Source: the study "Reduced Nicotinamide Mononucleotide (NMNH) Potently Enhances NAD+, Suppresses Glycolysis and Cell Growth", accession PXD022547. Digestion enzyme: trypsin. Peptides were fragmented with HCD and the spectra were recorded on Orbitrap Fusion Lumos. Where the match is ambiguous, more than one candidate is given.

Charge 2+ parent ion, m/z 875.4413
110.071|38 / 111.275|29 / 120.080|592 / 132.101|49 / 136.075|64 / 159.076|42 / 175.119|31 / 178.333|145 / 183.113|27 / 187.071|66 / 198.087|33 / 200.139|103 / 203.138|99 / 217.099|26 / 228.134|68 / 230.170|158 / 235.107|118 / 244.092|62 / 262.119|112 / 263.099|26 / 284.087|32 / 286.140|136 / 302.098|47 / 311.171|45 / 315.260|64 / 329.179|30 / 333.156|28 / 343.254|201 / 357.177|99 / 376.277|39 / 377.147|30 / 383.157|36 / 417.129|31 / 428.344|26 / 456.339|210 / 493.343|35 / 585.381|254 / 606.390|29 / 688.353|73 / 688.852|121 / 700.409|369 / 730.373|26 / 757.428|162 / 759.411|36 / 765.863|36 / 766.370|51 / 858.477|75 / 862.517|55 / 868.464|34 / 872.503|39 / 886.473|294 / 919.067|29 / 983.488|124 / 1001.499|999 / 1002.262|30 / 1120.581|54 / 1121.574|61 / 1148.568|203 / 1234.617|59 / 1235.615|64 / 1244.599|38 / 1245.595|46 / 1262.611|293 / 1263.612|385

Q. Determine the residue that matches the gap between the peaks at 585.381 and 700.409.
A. The match is aspartate (D): gap 115.028, residue mass 115.027.

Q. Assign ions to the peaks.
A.
imm F: 120.08
y(1): 132.10
internal-GE-CO: 159.08
internal-GE: 187.07
internal-NL-CO: 200.14
y(2): 203.14
internal-NL: 228.13
tag ion: 230.17
internal-GDA: 244.09
internal-FN: 262.12
internal-EDG-H2O: 284.09
internal-LGD: 286.14
internal-EDG: 302.10
a(1): 315.26
b(1): 343.25
y(4)-H2O: 357.18
internal-DFN: 377.15
internal-DGED: 417.13
a(2): 428.34
b(2): 456.34
b(3): 585.38
b(4): 700.41
b(5): 757.43
a(6): 858.48
b(6)-H2O: 868.46
b(6): 886.47
b(7)-H2O: 983.49
b(7): 1001.50
b(8): 1148.57
a(9): 1234.62
a(9) 13C: 1235.62
b(9)-H2O: 1244.60
b(9)-NH3: 1245.60
b(9): 1262.61
b(9) 13C: 1263.61

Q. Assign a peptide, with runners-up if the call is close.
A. (tmt)-LLEDGEDFNLGDAL
Assignment confidence: 99%
Other contenders: nothing close